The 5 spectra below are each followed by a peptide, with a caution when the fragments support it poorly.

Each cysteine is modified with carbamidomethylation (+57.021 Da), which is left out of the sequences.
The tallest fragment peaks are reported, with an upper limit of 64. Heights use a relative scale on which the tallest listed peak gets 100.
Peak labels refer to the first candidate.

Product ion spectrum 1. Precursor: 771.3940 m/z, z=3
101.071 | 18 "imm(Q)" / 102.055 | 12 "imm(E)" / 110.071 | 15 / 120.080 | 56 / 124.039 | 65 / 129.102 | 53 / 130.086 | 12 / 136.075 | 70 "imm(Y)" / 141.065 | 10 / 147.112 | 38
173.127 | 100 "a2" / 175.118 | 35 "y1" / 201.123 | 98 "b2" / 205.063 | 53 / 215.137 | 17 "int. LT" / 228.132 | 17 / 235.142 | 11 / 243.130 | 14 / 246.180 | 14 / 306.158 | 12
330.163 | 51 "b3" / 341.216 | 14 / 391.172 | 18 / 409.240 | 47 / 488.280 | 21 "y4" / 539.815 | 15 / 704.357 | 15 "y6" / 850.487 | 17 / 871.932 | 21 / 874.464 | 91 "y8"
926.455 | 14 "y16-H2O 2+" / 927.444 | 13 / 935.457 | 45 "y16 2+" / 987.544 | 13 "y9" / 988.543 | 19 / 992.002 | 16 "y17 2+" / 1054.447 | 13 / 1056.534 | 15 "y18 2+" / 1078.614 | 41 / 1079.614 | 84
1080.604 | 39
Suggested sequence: SLEIQLEAYQQLGLTDAIER plus a sodium ion in place of a proton (+21.982 Da), site not determined
Confidence in the match: 0.40
Alternative assignments: nothing close

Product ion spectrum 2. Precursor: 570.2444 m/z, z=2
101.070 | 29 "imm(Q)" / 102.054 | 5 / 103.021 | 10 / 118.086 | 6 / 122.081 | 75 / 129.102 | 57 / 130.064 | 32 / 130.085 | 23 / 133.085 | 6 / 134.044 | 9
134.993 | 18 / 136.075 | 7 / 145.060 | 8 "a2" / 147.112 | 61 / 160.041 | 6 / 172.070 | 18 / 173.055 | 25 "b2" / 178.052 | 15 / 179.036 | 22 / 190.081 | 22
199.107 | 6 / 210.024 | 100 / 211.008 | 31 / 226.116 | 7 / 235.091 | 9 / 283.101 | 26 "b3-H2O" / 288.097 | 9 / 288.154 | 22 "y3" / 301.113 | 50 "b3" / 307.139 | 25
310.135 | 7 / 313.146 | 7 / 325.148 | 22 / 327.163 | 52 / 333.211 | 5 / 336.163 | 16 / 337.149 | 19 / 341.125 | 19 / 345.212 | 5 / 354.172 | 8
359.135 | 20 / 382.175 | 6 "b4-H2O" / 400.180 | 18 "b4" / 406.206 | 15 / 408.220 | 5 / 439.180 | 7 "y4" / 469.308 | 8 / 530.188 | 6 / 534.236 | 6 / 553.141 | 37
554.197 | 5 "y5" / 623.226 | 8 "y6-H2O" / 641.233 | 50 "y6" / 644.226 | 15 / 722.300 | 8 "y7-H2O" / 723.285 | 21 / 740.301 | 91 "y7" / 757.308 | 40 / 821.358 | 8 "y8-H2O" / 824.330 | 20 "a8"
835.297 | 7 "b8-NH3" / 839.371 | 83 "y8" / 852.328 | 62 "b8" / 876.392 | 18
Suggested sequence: DGQVVSDEPTA with a sodium ion in place of a proton (+21.982 Da); the site is not settled
Confidence in the match: 0.90
Alternative assignments: nothing close

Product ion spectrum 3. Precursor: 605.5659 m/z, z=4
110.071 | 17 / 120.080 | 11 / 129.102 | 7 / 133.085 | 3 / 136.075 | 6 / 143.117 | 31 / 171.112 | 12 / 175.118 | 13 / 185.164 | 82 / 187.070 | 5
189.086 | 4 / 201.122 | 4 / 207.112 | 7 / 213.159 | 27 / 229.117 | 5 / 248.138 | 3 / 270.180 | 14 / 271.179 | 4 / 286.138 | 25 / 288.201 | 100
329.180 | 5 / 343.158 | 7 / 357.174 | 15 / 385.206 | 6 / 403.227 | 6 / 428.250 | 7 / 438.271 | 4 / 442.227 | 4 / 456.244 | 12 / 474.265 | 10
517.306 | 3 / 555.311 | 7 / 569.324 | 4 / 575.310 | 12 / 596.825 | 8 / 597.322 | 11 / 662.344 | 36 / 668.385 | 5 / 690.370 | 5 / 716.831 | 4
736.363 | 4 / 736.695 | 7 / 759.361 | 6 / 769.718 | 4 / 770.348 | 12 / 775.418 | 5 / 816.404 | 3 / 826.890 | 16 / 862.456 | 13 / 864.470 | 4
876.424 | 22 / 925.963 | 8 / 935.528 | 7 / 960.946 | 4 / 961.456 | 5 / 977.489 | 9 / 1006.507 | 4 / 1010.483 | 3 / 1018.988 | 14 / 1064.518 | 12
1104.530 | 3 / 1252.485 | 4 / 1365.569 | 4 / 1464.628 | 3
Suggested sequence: no reliable match

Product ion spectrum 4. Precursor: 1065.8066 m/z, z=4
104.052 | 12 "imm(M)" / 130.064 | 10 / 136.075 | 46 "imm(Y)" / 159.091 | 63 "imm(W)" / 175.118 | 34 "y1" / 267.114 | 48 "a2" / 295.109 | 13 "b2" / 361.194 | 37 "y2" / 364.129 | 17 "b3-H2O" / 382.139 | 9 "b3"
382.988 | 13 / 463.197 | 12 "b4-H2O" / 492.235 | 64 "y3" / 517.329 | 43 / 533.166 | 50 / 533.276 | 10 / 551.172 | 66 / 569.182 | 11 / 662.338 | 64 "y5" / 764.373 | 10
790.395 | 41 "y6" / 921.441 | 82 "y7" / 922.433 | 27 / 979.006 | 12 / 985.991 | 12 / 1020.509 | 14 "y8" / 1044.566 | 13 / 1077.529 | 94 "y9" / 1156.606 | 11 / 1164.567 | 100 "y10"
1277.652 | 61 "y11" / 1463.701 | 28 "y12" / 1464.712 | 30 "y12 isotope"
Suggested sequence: MYSVSLINAHFWLATIGTVLYIVAMWISGVMQGLMWR via the M+2 peak
Confidence in the match: 0.85
Alternative assignments: nothing close
Theoretical neutral mass: 4257.1804 Da
Intensity explained: 75%
Bonds covered: 13 of 36

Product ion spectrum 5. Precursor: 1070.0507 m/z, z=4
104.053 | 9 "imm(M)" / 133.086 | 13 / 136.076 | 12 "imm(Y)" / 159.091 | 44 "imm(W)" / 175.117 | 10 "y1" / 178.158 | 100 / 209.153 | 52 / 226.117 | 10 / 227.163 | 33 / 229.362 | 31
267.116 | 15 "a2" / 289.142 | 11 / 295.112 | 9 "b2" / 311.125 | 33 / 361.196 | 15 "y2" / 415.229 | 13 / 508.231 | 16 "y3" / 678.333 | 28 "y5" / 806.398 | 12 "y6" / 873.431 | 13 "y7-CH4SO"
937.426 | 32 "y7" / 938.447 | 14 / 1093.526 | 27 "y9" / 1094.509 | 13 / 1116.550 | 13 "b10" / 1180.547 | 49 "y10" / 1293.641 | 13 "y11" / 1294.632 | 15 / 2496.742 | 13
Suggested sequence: MYSVSLINAHFWLATIGTVLYIVAMWISGVMQGLM(ox)WR via the M+3 peak
Confidence in the match: 0.75
Alternative assignments: MYSVSLIN(deam)AHFWLATIGTVLYIVAMWISGVMQGLM(ox)WR via the M+2 peak, 0.10

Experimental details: Species sampled: Vibrio cholerae O1 biovar El Tor str. N16961. Anti-FLAG co-immunoprecipitation from mid-log LB cultures; SP3 cleanup, reduction, alkylation, trypsin digestion; nanoLC on Acclaim PepMap C18 (50 cm) coupled to Q Exactive Plus; Proteome Discoverer SequestHT search. Sample details: material: cell lysate immunoprecipitate; genotype: wild type with empty vector control; treatment: anti-FLAG pull-down; medium: LB; time: mid-log phase. Proteins were cut into peptides with trypsin. Fragmentation by HCD; spectra measured on Q Exactive Plus.